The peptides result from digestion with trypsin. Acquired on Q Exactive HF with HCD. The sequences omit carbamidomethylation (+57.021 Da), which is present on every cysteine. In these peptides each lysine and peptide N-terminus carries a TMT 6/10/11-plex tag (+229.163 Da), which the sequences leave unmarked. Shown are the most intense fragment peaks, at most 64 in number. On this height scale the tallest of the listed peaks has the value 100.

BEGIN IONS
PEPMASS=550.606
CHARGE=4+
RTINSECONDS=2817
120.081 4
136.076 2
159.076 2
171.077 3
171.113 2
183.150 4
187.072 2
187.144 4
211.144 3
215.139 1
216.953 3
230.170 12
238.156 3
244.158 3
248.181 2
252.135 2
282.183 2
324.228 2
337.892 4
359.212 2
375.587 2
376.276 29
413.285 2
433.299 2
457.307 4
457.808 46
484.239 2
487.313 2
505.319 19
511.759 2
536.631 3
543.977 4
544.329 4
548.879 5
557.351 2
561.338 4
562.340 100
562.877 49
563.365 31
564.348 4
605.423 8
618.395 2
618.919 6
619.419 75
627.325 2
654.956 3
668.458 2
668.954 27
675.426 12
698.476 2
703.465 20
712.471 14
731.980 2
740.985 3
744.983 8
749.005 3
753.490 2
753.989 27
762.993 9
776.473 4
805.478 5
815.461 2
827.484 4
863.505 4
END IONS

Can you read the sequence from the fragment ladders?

A neutral mass of 2198.395 Da follows from the precursor at m/z 550.606 with charge 4+.

y fragments, read from the C-terminus, starting with one water and one proton (19.018):
y1 376.276: +357.258 = K(+229.16)
y2 505.319: +129.043 = E
y3 562.340: +57.021 = G
y4 675.426: +113.086 = L/I
y5 776.473: +101.047 = T
y6 863.505: +87.032 = S
Last y -> MH+ (whole peptide): 1335.90 = an unassigned stretch

From a start of one proton (1.007), the b ions read from the N-terminal end:
b1 359.212: +358.205 = E with the terminal +229.16
b3 557.351: +198.139 = a gap consistent with V + V

b 557.351 plus y 863.505 differs from the neutral mass plus two protons by 779.55 = an unassigned stretch

Together the steps give E<gap 198.139><gap 779.55>STLGEK, with each open stretch written as its mass. L stands for leucine or isoleucine, which have the same mass.

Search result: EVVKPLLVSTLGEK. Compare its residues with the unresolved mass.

Gap 198.139 -> VV (198.137)
Gap 779.55 -> K(tmt)PLLV (779.547)
Its calculated mass is 2198.386 Da, and the precursor gives 2198.395.

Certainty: confident, 99%
Peaks accounted for:
159.076  internal-GE-CO
171.113  internal-LG
183.150  internal-PL-CO
187.072  internal-GE
187.144  internal-TL-CO
211.144  internal-PL
215.139  internal-TL
230.170  intact tag
244.158  y2-H2O²⁺
324.228  internal-PLL
359.212  b1
376.276  y1
457.808  b4²⁺
487.313  y2-H2O
505.319  y2
544.329  y3-H2O
557.351  b3
562.340  y3
562.877  b6²⁺
619.419  b7²⁺
668.954  b8²⁺
675.426  y4
703.465  b9-H2O²⁺
712.471  b9²⁺
753.989  b10-H2O²⁺
762.993  b10²⁺
776.473  y5
863.505  y6